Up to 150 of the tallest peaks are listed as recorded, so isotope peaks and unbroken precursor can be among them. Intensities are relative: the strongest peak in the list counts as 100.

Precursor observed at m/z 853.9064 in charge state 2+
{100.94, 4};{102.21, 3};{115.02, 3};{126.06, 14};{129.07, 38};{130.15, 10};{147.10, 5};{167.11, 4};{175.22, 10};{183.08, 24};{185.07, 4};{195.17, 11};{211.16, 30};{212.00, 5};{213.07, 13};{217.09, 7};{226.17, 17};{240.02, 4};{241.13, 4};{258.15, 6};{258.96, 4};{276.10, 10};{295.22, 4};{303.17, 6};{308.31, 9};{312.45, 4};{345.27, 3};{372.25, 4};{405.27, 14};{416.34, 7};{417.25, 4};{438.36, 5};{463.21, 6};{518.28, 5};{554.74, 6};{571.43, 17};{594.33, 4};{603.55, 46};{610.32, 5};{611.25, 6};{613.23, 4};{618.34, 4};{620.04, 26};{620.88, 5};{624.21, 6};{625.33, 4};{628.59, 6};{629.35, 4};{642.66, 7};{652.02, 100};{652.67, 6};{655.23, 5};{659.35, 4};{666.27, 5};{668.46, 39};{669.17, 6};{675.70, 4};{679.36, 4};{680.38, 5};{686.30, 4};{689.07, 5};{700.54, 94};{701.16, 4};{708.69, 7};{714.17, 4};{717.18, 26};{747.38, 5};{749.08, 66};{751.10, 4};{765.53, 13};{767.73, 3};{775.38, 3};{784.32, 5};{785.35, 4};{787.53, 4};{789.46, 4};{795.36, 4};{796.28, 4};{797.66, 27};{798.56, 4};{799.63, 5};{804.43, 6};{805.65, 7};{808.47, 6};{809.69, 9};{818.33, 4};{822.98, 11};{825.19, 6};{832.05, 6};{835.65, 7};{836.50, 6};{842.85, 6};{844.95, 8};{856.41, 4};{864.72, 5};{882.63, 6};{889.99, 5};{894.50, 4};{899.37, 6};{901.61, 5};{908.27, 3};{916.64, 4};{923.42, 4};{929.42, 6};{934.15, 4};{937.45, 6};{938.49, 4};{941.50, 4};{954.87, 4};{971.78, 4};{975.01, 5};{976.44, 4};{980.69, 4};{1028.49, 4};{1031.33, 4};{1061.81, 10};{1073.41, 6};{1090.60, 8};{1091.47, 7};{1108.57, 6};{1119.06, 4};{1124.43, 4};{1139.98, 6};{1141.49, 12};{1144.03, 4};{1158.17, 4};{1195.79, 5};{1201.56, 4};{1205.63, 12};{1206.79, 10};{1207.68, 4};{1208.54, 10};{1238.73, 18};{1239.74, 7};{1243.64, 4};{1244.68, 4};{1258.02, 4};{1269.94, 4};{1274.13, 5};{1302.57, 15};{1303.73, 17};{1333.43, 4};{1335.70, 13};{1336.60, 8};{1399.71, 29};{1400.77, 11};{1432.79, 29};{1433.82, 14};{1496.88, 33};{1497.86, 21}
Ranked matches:
  LPPPPPPEM[Oxidation]SESEGAR, 99%
PTMs: oxidation on M9; Elemental formula: C73H115N19O26S; Monoisotopic mass: 1705.7981 Da; Taxon: Toxoplasma gondii
Labelled peaks:
| m/z | ion |
|---|---|
| 652.02 | y12^2+ |
| 700.54 | y13^2+ |
| 749.08 | y14^2+ |
| 603.55 | y11^2+ |
| 668.46 | a7 |
| 1496.88 | y14 |
| 211.16 | b2 |
| 1399.71 | y13 |
| 797.66 | y15^2+ |
| 183.08 | a2 |
| 1497.86 | y14 iso1 |
| 571.43 | a6 |
| 1302.57 | y12 |
| 405.27 | b4 |
| 1205.63 | y11 |
| 1400.77 | y13 iso1 |
| 1206.79 | y11 iso1 |
| 175.22 | y1 |
| 308.31 | b3 |
| 1108.57 | y10 |
| 303.17 | y3 |

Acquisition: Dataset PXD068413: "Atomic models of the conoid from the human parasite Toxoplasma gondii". Sample from Toxoplasma gondii. The peptides result from digestion with trypsin. Measured on Orbitrap Eclipse. The fragment scans are low resolution (about ±0.5 m/z).